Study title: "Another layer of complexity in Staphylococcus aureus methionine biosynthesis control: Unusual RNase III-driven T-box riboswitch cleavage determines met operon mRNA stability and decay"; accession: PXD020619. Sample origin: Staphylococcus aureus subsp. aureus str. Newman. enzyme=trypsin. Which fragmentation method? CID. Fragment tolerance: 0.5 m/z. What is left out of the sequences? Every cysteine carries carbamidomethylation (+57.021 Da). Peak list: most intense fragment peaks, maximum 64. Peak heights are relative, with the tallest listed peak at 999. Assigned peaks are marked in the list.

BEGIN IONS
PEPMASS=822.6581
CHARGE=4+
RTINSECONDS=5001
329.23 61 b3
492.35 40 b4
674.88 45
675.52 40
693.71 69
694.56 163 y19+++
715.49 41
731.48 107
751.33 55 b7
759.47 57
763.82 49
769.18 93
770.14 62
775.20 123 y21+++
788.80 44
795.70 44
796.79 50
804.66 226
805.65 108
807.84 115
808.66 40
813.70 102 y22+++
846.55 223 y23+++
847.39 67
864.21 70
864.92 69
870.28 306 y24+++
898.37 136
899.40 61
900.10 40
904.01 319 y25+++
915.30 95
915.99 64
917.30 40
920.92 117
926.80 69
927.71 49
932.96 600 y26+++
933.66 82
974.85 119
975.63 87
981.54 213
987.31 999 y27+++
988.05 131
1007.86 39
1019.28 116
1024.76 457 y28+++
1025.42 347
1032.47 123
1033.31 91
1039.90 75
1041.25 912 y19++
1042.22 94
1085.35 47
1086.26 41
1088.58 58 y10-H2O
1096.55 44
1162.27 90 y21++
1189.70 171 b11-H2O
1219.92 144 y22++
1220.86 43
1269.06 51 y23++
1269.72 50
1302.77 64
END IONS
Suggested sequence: SQIYSTAVDNQPSVDVHVLQGER(+10.01)PMAADNK(+8.01) (confidence 0.85)
Mass error: +0.8 ppm
Cleavages seen: 9 of 29
Protein match: Chaperone protein DnaK (dnaK, A6QHC3)
Protein positions: 393-422
Protein's organism: Staphylococcus aureus
Neutral mass: 3286.603 Da
Order taken from the database: S1-Q2, N10-Q11, P12-K30